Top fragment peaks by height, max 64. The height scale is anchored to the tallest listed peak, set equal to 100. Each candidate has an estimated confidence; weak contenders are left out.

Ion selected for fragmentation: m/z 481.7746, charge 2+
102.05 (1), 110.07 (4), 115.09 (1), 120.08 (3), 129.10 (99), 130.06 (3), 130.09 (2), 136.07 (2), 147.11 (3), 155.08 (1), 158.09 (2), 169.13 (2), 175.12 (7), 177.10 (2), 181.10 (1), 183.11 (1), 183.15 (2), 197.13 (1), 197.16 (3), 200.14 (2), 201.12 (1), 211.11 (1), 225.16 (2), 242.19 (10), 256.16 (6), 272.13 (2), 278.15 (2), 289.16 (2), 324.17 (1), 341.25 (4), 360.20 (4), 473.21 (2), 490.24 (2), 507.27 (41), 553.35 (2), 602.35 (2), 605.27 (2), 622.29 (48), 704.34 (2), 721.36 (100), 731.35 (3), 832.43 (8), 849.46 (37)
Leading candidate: IKVDFANR (confidence 99%)
Modifications: none | Monoisotopic mass: 961.5345 Da | Explained intensity: 65% | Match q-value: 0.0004 | Stretches of unproven order: none
Peak assignments:
mz,ion
120.08,imm F
158.09,y1-NH3
175.12,y1
225.16,b2-NH3
242.19,b2
272.13,y2-NH3
289.16,y2
341.25,b3
360.20,y3
490.24,y4-NH3
507.27,y4
605.27,y5-NH3
622.29,y5
704.34,y6-NH3
721.36,y6
832.43,y7-NH3
849.46,y7

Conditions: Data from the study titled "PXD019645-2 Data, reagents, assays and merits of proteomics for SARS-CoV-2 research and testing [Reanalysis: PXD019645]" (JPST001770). Proteolysis: trypsin. Data acquired on Orbitrap Fusion Lumos.